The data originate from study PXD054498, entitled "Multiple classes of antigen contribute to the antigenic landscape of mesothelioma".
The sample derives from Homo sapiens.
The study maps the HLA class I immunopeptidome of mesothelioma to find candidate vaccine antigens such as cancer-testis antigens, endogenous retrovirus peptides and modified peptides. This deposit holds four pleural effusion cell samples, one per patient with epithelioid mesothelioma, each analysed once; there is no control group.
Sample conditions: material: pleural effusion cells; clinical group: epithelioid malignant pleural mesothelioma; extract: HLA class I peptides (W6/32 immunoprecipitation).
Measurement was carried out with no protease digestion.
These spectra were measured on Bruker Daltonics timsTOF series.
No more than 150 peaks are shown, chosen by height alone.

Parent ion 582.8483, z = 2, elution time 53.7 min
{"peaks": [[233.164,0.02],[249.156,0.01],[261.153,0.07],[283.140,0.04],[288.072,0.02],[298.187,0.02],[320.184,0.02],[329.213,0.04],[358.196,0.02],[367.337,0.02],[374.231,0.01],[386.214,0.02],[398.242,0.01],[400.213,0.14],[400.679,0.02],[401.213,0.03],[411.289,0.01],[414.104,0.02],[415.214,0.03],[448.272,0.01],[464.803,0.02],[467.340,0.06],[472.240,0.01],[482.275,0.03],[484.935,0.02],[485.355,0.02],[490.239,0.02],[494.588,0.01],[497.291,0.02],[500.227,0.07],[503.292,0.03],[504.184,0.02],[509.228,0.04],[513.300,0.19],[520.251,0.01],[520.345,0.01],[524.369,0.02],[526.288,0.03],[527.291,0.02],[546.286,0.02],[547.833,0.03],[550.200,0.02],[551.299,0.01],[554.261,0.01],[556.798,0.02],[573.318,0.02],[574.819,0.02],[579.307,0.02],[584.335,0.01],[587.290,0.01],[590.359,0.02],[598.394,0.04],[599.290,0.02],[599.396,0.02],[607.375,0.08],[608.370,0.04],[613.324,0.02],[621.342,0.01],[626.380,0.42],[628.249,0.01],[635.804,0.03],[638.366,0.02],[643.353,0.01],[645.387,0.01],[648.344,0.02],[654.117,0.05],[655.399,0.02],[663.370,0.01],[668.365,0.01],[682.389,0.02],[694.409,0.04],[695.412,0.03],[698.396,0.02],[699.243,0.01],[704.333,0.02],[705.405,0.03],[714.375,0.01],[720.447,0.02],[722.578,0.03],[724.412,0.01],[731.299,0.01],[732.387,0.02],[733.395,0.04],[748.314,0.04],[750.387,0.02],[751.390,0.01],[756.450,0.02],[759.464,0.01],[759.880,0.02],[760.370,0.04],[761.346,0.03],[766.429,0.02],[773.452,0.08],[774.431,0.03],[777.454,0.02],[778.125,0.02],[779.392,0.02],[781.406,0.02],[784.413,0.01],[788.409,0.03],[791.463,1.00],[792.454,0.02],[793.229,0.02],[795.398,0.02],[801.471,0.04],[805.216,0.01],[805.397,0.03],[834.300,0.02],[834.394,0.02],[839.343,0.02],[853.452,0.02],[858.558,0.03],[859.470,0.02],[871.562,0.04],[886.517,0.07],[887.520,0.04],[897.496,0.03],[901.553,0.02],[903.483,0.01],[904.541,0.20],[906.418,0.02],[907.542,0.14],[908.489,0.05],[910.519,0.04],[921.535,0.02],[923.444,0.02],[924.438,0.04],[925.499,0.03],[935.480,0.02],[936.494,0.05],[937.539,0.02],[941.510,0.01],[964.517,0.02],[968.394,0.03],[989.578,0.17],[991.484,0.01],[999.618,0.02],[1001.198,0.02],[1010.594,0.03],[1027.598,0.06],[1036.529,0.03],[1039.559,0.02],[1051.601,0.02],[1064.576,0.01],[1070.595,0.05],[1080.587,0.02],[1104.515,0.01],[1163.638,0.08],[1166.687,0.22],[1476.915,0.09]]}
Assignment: LFIPSSKLLF - 99%
Molecular formula: C59H93N11O13
Theoretical neutral mass: 1163.6954 Da
Precursor error: -11.5 ppm
Share of listed intensity explained: 43%
Bonds covered: 9 of 9
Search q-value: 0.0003
Protein match: Serine/threonine-protein kinase SMG1 (SMG1, Q96Q15)
Residues: 523-532
Organism: Homo sapiens
Measured neutral mass: 1163.682 Da
Order not shown by the fragments: none
Matched peaks: y4 (520.345); y5 (607.375); y6 (694.409); y7 (791.463); y8 (904.541); y9 (1051.601); b2 (261.153); b3 (374.231); b7 (773.452); b8 (886.517); b9 (999.618); y5-NH3 (590.359); y7-NH3 (774.431); a2 (233.164); int(SKL) (329.213); int(PSSK) (400.213); int(PSSKL) (513.300); int(PSSKLL) (626.380); int(PSSK) iso1 (401.213); y5 iso1 (608.370); y6 iso1 (695.412); y7 iso1 (792.454); b8 iso1 (887.520)